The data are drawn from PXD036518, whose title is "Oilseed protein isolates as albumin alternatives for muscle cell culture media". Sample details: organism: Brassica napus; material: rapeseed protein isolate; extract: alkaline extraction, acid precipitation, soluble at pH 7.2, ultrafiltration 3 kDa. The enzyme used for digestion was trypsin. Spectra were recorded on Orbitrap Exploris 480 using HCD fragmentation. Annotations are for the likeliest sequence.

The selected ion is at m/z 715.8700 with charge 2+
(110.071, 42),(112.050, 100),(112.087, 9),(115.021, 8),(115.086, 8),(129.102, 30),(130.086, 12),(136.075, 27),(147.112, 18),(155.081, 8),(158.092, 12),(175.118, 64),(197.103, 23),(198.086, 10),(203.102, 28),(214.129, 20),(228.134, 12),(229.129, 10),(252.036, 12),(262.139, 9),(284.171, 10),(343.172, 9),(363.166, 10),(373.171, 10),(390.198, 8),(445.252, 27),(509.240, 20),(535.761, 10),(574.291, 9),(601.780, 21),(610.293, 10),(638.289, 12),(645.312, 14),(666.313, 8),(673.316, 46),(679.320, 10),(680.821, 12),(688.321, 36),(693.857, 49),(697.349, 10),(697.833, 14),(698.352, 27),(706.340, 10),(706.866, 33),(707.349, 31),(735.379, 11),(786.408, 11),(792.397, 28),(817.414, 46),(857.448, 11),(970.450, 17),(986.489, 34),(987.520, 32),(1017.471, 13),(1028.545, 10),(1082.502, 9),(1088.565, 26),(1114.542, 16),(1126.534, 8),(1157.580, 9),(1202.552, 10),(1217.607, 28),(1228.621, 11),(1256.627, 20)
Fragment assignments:
- y1 +R, 175.118
- y4 +QAA, 445.252
- y5 +E, 574.291
- y8 +TAA, 817.414
- y10 +GI, 987.520
- y11 +T, 1088.565
- y12 +E, 1217.607
- b2 +GR, 214.129
- b3 +E, 343.172
- b8, 786.408
- b9 +A, 857.448
- b10 +E, 986.489
- b11 +Q, 1114.542
- b13 +AA, 1256.627
- y1-NH3, 158.092
- y2-NH3, 229.129
- b2-NH3, 197.103
- b7-NH3, 698.352
- a13, 1228.621
- precursor-H2O²⁺, 706.866
- precursor-NH3²⁺, 707.349
- internal-TAAE, 373.171
- imm(R-NH3), 112.087
Proposed peptides:
#1 GRETGITAAEQAAR (confidence 99%)
Mods: none | Monoisotopic mass: 1429.7274 Da | Precursor mass error: -1.3 ppm | Bond coverage: 9 of 13 | Observed mass: 1429.725 Da | Order not shown by the fragments: G1-R2, G5-I6, T7-A8